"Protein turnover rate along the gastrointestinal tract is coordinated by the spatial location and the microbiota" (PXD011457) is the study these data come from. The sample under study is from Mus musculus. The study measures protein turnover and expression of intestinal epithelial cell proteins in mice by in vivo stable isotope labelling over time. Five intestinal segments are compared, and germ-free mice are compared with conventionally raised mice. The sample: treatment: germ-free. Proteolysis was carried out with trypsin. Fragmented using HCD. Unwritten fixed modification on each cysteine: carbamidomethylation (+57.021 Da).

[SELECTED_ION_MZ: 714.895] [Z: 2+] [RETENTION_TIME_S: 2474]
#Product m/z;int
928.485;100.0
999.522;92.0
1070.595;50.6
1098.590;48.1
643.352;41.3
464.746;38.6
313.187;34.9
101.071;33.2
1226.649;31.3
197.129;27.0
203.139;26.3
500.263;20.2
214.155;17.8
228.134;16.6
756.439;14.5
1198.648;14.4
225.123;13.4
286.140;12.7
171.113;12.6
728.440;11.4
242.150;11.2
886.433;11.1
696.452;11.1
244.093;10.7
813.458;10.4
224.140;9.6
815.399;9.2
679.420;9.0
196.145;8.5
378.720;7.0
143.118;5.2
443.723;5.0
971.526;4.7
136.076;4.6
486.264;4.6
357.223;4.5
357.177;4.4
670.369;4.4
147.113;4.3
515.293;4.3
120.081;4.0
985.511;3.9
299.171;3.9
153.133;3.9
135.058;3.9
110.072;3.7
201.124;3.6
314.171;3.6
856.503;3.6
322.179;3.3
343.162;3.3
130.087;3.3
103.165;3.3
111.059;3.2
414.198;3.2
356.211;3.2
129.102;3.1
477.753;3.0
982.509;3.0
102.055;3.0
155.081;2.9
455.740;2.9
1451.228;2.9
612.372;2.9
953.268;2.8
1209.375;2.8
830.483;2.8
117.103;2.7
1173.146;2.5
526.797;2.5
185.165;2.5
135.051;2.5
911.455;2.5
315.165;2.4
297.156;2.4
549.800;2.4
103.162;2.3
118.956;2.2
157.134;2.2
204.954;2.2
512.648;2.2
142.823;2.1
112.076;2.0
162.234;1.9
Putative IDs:
1. LSRSAQLGDAVQLA - almost certain, 99%
Theoretical neutral mass: 1427.7732 Da | Matched intensity: 76% | Cleavages seen: 11 of 13 | Observed mass: 1427.775 Da | Cleavage: one end was not made by the enzyme
Labelled peaks:
928.485 b(9)
999.522 b(10)
1070.595 a(11)
1098.590 b(11)
643.352 b(6)
464.746 b(9)²⁺
313.187 y(3)-H2O
101.071 Imm-Q
1226.649 b(12)
203.139 y(2)
500.263 b(10)²⁺
214.155 internal-QL-CO
228.134 internal-VQ
756.439 b(7)
1198.648 a(12)
286.140 internal-LGD
171.113 internal-LG
728.440 a(7)
242.150 internal-QL
244.093 internal-GDA
813.458 b(8)
378.720 b(7)²⁺
143.118 internal-LG-CO
971.526 a(10)
357.223 b(3)
357.177 internal-LGDA
670.369 b(13)²⁺
515.293 b(5)
299.171 internal-QLG
201.124 b(2)
314.171 y(3)-NH3
343.162 internal-GDAV
414.198 internal-QLGD
455.740 b(9)-H2O²⁺
911.455 b(9)-NH3
549.800 b(11)²⁺